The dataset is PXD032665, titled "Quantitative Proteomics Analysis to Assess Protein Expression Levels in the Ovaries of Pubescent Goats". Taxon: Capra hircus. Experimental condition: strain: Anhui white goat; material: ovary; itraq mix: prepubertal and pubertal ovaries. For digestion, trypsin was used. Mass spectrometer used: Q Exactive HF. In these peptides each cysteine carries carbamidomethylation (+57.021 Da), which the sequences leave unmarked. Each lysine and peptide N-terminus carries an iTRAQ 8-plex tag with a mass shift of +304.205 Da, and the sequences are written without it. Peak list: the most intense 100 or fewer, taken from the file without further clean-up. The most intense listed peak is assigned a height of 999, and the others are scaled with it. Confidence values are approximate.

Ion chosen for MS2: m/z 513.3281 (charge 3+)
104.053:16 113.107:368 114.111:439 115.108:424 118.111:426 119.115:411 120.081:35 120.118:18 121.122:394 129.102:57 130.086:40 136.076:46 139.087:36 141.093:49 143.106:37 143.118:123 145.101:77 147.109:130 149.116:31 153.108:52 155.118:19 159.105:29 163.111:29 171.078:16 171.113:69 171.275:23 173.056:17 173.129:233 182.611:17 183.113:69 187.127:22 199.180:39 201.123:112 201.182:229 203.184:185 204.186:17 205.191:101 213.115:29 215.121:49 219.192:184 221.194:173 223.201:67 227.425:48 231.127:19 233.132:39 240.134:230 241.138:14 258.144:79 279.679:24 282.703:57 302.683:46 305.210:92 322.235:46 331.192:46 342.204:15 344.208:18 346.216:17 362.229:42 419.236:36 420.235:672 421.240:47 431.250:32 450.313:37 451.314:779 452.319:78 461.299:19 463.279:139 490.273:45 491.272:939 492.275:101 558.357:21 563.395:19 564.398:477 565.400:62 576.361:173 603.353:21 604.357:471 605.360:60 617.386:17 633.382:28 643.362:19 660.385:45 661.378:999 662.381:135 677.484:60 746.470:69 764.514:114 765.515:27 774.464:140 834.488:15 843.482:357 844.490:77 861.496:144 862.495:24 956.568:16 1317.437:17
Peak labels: 451.31: y1; 564.40: y2; 282.70: y2^2; 677.48: y3; 764.51: y4; 420.24: b1; 491.27: b2; 604.36: b3; 661.38: b4; 774.46: b5; 861.50: b6; 643.36: b4-H2O; 843.48: b6-H2O; 956.57: b7-H2O; 463.28: a2; 576.36: a3; 633.38: a4; 746.47: a5; 143.12: IG-CO internal; 171.11: IG internal; 173.13: IS-CO internal; 183.11: IS-H2O internal; 201.12: IS internal; 240.13: GIS-H2O internal; 258.14: GIS internal; 305.21: tag ion; 113.11: reporter ion; 114.11: reporter ion; 115.11: reporter ion; 118.11: reporter ion; 119.12: reporter ion; 120.12: reporter ion; 121.12: reporter ion; 241.14: GIS-H2O internal 13C; 421.24: b1 13C; 452.32: y1 13C; 492.28: b2 13C; 565.40: y2 13C; 605.36: b3 13C; 662.38: b4 13C; 765.52: y4 13C; 844.49: b6-H2O 13C; 862.50: b6 13C
Match: DAIGISLLK, probability 99%
PTMs: only the fixed ones
Error: -4.9 ppm
Explained intensity: 79%
Bond coverage: 8 of 8
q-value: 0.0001
Precursor neutral mass: 1536.962 Da